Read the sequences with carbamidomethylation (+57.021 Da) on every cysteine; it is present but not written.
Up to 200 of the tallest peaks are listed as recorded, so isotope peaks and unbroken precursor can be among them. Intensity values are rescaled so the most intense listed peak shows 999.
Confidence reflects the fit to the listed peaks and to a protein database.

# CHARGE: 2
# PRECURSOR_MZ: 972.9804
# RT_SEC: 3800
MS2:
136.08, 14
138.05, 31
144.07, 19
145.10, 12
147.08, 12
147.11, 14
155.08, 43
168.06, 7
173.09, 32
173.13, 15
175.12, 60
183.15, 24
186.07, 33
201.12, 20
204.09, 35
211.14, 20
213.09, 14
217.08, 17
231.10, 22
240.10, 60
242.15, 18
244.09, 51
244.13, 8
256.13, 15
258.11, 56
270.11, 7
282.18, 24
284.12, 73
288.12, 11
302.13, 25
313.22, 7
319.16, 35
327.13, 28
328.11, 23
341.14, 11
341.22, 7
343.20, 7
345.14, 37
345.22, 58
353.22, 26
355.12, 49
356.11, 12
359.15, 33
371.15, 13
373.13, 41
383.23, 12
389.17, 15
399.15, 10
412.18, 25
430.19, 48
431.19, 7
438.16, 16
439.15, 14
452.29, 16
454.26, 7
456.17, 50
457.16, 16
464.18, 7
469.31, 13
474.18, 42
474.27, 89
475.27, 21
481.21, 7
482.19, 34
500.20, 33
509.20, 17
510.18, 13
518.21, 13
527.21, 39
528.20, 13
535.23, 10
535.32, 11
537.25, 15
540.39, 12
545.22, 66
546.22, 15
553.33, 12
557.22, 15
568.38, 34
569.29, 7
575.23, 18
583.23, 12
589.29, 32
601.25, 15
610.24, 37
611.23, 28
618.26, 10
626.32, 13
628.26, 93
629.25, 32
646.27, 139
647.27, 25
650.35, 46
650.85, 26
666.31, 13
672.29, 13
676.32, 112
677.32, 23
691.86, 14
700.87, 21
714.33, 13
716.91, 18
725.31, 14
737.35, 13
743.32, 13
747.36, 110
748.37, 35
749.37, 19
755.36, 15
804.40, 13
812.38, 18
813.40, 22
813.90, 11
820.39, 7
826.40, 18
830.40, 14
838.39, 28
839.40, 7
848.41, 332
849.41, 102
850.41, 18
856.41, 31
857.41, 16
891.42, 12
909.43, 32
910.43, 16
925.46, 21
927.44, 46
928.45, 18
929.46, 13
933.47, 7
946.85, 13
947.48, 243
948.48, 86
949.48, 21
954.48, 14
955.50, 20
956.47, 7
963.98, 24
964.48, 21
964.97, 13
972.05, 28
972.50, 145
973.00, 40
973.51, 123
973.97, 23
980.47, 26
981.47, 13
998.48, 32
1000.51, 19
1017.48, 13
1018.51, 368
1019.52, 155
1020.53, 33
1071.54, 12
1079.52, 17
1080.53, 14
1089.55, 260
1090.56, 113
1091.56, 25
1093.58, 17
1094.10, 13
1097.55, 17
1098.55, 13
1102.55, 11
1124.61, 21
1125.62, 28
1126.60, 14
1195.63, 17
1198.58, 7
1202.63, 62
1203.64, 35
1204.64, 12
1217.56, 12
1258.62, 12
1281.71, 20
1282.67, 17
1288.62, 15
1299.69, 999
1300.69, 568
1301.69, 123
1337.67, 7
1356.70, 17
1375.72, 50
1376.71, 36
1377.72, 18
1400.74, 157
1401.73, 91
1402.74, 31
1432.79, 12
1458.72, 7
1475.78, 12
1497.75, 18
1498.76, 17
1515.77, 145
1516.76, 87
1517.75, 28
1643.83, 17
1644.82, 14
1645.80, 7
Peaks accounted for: 145.10 a2, 155.08 b2-H2O, 173.09 b2, 173.13 int(VT-CO), 175.12 y1, 183.15 int(PL-CO), 201.12 int(VT), 211.14 int(PL), 213.09 int(TE-H2O), 217.08 int(DT), 231.10 int(TE), 240.10 int(EQ-H2O), 242.15 int(AAV), 244.09 int(QD), 258.11 int(EQ), 282.18 int(PLA), 284.12 b3-H2O, 302.13 b3, 327.13 int(QDT-H2O), 341.14 int(TEQ-H2O), 343.20 int(AAVT), 345.14 int(QDT), 345.22 y3, 353.22 int(PLAA), 355.12 int(EQD-H2O), 359.15 int(TEQ), 373.13 int(EQD), 383.23 int(TPLA), 412.18 b4-H2O, 430.19 b4, 452.29 int(PLAAV), 474.18 int(TEQD), 474.27 y4, 475.27 y4+i, 527.21 b5-H2O, 545.22 b5, 546.22 b5+i, 553.33 int(PLAAVT), 589.29 y5, 628.26 b6-H2O, 629.25 b6-NH3, 646.27 b6, 647.27 b6+i, 650.35 y13²⁺, 650.85 y13²⁺+i, 676.32 y6, 677.32 y6+i, 691.86 y14-H2O²⁺, 700.87 y14²⁺, 725.31 b7-H2O, 743.32 b7, 747.36 y7, 748.37 y7+i, 749.37 y7+2i, 813.40 y16-H2O²⁺, 813.90 y16-H2O²⁺+i, 830.40 y8-H2O, 838.39 b8-H2O, 839.40 b8-H2O+i, 848.41 y8, 849.41 y8+i, 856.41 b8, 857.41 b8+i, 909.43 b9-H2O, 910.43 b9-H2O+i, 927.44 b9, 928.45 b9+i, 947.48 y9, 948.48 y9+i, 980.47 b10-H2O, 981.47 b10-H2O+i, 998.48 b10, 1000.51 y10-H2O, 1018.51 y10, 1019.52 y10+i, 1020.53 y10+2i, 1071.54 y11-H2O, 1089.55 y11, 1090.56 y11+i, 1091.56 y11+2i, 1097.55 b11, 1098.55 b11+i, 1198.58 b12, 1202.63 y12, 1203.64 y12+i, 1204.64 y12+2i, 1282.67 y13-NH3, 1299.69 y13, 1300.69 y13+i, 1301.69 y13+2i, 1400.74 y14, 1401.73 y14+i, 1402.74 y14+2i, 1497.75 y15-H2O, 1498.76 y15-H2O+i, 1515.77 y15, 1516.76 y15+i, 1517.75 y15+2i, 1643.83 y16, 1644.82 y16+i
Peptide candidates:
1) ATEQDTPLAAVTASDEGIR, probability 99%
Modifications: none; Chemical formula: C80H133N23O33; Matched intensity: 77%; Bonds covered: 16 of 18; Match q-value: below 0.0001; Measured neutral mass: 1943.946 Da; Order not shown by the fragments: A1-T2, G17-I18

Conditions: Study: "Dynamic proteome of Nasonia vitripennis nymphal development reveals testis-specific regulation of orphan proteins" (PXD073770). The biological source of the sample is Nasonia vitripennis. Enzymatic digestion was performed using trypsin. Source instrument: Q Exactive HF.